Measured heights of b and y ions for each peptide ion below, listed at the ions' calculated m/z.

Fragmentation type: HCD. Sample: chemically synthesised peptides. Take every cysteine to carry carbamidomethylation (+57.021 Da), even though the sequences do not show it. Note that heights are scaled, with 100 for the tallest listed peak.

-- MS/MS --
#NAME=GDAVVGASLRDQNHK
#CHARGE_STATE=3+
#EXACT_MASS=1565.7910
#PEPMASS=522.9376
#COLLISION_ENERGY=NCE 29
peak           Product m/z    rel_int        Annotation
1              147.113        4              y1
2              173.056        5              b2
3              244.093        24             b3
4              284.172        2              y2
5              343.161        11             b4
6              398.215        1              y3
7              399.204        1              y6^2
8              442.230        2              b5
9              455.746        1              y7^2
10             499.251        4              b6
11             526.273        4              y4
12             534.781        4              y9^2
13             563.292        53             y10^2
14             570.288        1              b7
15             612.826        100            y11^2
16             641.300        1              y5
17             662.360        20             y12^2
18             697.879        13             y13^2
19             997.517        1              y8
20             1125.576       1              y10

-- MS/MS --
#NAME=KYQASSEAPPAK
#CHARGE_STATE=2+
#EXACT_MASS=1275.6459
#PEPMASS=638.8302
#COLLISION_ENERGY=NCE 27
peak           Product m/z    rel_int        Annotation
1              147.113        14             y1
2              218.150        2              y2
3              292.166        21             b2
4              315.203        22             y3
5              412.255        100            y4
6              420.224        16             b3
7              433.206        5              b8^2
8              481.733        8              b9^2
9              483.293        41             y5
10             491.261        11             b4
11             493.251        3              y10^2
12             530.259        3              b10^2
13             565.777        4              b11^2
14             574.783        11             y11^2
15             578.293        6              b5
16             612.335        5              y6
17             699.367        15             y7
18             786.399        33             y8
19             794.368        23             b7
20             857.436        50             y9
21             865.405        65             b8
22             962.458        10             b9
23             985.495        50             y10
24             1130.548       14             b11
25             1148.558       70             y11

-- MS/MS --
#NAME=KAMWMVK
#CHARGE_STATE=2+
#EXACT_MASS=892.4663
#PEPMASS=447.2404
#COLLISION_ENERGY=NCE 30
peak           Product m/z    rel_int        Annotation
1              147.113        59             y1
2              200.139        6              b2
3              246.181        30             y2
4              331.180        6              b3
5              377.222        22             y3
6              517.259        8              b4
7              563.301        21             y4
8              648.300        25             b5
9              694.341        48             y5
10             747.368        14             b6
11             765.379        100            y6

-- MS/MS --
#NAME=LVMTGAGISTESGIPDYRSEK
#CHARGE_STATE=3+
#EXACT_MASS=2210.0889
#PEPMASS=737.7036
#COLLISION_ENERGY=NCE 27
peak           Product m/z    rel_int        Annotation
1              147.113        7              y1
2              213.160        71             b2
3              344.200        6              b3
4              447.719        15             y7^2
5              502.269        3              b5
6              504.261        3              y8^2
7              519.289        3              y4
8              573.307        5              b6
9              682.352        21             y5
10             691.333        6              y12^2
11             734.849        19             y13^2
12             791.391        5              y14^2
13             819.902        27             y15^2
14             855.421        17             y16^2
15             883.931        45             y17^2
16             894.432        55             y7
17             934.455        60             y18^2
18             999.975        100            y19^2
19             1007.516       6              y8
20             1049.510       23             y20^2
21             1151.569       8              y10
22             1468.691       7              y13

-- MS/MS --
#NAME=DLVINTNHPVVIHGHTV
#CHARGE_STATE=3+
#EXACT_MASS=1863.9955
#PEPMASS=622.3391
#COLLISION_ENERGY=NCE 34
peak           Product m/z    rel_int        Annotation
1              110.071        52             imm(H)
2              118.086        27             y1
3              219.134        11             y2
4              229.118        100            b2
5              328.187        23             b3
6              356.193        15             y3
7              413.214        10             y4
8              441.271        3              b4
9              479.777        3              y9^2
10             548.307        5              y10^2
11             550.273        13             y5
12             552.296        11             b10^2
13             605.328        4              y11^2
14             655.852        6              y12^2
15             656.361        4              b6
16             663.357        9              y6
17             712.873        16             y13^2
18             762.426        9              y7
19             769.415        23             y14^2
20             770.404        17             b7
21             818.950        12             y15^2
22             875.492        7              y16^2
23             958.547        25             y9

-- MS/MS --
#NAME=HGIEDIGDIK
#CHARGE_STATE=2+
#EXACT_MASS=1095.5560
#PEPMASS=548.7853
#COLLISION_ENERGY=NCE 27
peak           Product m/z    rel_int        Annotation
1              147.113        29             y1
2              195.088        23             b2
3              260.197        77             y2
4              308.172        12             b3
5              333.166        2              b6^2
6              361.677        1              b7^2
7              375.224        3              y3
8              419.190        1              b8^2
9              432.245        6              y4
10             437.214        6              b4
11             545.329        31             y5
12             552.241        34             b5
13             660.356        5              y6
14             665.325        10             b6
15             722.347        4              b7
16             789.399        15             y7
17             837.374        100            b8
18             902.483        18             y8
19             950.458        20             b9
20             959.504        52             y9

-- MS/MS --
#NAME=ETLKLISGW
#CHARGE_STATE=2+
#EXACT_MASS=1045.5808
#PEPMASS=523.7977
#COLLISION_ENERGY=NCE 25
peak           Product m/z    rel_int        Annotation
1              205.097        100            y1
2              231.098        9              b2
3              262.119        76             y2
4              344.182        1              b3
5              349.151        56             y3
6              408.753        3              y7^2
7              459.276        2              y8^2
8              462.235        8              y4
9              472.277        3              b4
10             575.319        9              y5
11             585.361        6              b5
12             698.445        19             b6
13             703.414        22             y6
14             785.477        9              b7
15             816.498        29             y7
16             842.498        16             b8
17             917.545        4              y8

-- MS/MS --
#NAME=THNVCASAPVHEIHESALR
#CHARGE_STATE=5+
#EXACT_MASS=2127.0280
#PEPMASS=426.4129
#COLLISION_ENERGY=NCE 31
peak           Product m/z    rel_int        Annotation
1              175.119        16             y1
2              226.616        2              b4^2
3              238.129        6              y6^3
4              239.114        90             b2
5              288.203        3              y2
6              306.632        2              b5^2
7              342.150        1              b6^2
8              353.157        78             b3
9              356.690        18             y6^2
10             359.240        6              y3
11             364.525        8              y9^3
12             397.547        2              y10^3
13             413.233        7              y7^2
14             429.898        61             y11^3
15             446.272        32             y4
16             452.225        50             b4
17             453.577        14             y12^3
18             477.754        7              y8^2
19             482.588        3              y13^3
20             506.267        3              y14^3
21             546.283        100            y9^2
22             575.315        37             y5
23             595.817        23             y10^2
24             612.256        7              b5
25             644.344        53             y11^2
26             679.862        9              y12^2
27             712.374        34             y6
28             723.378        11             y13^2
29             758.897        2              y14^2
30             825.458        30             y7
31             954.500        29             y8
32             1091.559       12             y9
33             1190.628       3              y10

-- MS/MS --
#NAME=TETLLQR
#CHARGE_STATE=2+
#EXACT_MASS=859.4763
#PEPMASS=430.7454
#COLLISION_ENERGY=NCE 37
peak           Product m/z    rel_int        Annotation
1              175.119        71             y1
2              231.098        48             b2
3              303.178        18             y2
4              416.262        43             y3
5              529.346        34             y4
6              630.393        100            y5
7              759.436        16             y6

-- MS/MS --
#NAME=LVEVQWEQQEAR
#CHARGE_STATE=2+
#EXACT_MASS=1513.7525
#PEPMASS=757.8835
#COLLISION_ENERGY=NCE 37
peak           Product m/z    rel_int        Annotation
1              175.119        26             y1
2              213.160        99             b2
3              246.156        35             y2
4              342.202        57             b3
5              375.199        12             y3
6              441.271        6              b4
7              503.257        16             y4
8              569.329        1              b5
9              631.316        42             y5
10             760.358        54             y6
11             946.438        100            y7
12             1074.496       67             y8
13             1173.565       37             y9
14             1302.607       39             y10
15             1401.676       2              y11

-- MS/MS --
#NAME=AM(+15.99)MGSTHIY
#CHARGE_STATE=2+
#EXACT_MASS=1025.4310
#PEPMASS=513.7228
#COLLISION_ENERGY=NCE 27
peak           Product m/z    rel_int        Annotation
1              182.081        19             y1
2              219.080        58             b2
3              295.165        8              y2
4              350.120        7              b3
5              366.644        10             b7^2
6              404.687        2              y7^2
7              423.186        3              b8^2
8              432.224        8              y3
9              478.204        18             y8^2
10             533.272        3              y4
11             595.221        1              b6
12             620.304        8              y5
13             677.325        44             y6
14             732.280        8              b7
15             808.366        100            y7
16             845.364        5              b8
17             955.401        1              y8